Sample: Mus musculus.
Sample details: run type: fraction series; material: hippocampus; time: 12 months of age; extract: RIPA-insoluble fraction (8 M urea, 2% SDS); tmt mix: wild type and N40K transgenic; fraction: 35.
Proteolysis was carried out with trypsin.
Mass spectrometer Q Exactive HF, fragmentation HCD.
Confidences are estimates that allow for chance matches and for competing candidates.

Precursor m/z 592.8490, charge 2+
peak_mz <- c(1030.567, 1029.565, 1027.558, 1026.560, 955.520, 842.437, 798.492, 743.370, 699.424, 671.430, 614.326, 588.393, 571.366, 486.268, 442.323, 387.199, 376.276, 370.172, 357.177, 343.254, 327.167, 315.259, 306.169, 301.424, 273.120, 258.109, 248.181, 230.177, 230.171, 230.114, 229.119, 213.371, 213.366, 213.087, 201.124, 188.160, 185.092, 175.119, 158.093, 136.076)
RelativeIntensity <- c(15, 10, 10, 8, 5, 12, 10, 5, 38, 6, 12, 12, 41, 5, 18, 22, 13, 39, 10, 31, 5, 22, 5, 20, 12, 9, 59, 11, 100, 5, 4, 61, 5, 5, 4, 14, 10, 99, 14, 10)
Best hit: (+229.16)-LVEQVPDR
Posterior probability: 0.99
Close rivals: none found
Mods: a TMT 6/10/11-plex tag on the N-terminus | Chemical formula: C49[13C]4H90N13[15N]O16 | Mass error: +6.0 ppm | Explained intensity: 67% | Cleavages seen: 6 of 7 | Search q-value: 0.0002 | Neutral mass: 1183.683 Da
Marked peaks: 175.119 y1 | 387.199 y3 | 486.268 y4 | 614.326 y5 | 743.370 y6 | 842.437 y7 | 343.254 b1 | 442.323 b2 | 571.366 b3 | 699.424 b4 | 798.492 b5 | 158.093 y1-NH3 | 273.120 y2-NH3 | 370.172 y3-NH3 | 315.259 a1 | 671.430 a4 | 185.092 internal PD-CO | 201.124 internal VE-CO | 213.087 internal PD | 229.119 internal VE | 230.114 internal EQ-CO | 258.109 internal EQ | 357.177 internal VEQ | 230.171 intact tag